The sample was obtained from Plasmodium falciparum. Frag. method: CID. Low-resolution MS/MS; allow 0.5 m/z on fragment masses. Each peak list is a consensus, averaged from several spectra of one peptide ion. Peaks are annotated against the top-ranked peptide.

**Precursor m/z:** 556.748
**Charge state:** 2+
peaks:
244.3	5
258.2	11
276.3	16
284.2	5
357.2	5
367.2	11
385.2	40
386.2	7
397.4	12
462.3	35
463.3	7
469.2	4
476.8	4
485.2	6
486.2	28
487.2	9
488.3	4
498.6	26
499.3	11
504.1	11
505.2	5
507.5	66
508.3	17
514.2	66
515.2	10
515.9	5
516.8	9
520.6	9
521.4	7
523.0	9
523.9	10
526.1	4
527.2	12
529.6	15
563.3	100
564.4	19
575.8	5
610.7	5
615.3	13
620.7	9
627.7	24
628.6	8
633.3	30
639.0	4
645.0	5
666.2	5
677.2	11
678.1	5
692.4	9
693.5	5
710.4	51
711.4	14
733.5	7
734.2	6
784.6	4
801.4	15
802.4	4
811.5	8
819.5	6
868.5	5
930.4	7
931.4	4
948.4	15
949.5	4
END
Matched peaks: y(2) (276.3) | y(3) (462.3) | y(4) (563.3) | y(5) (710.4) | y(6) (811.5) | y(2)-H2O (258.2) | y(5)-H2O (692.4) | b(3)-H2O (284.2) | b(4)-H2O (385.2) | b(6)-H2O (633.3) | b(7)-H2O (819.5) | b(8)-H2O (948.4) | b(4)-H2O iso1 (386.2) | y(3) iso1 (463.3) | y(4) iso1 (564.4) | y(5) iso1 (711.4) | b(8)-H2O iso1 (949.5)
Possible peptides: {"EGDTFTWEK": "near certain"}
Modified residues: none | Monoisotopic mass: 1111.4822 Da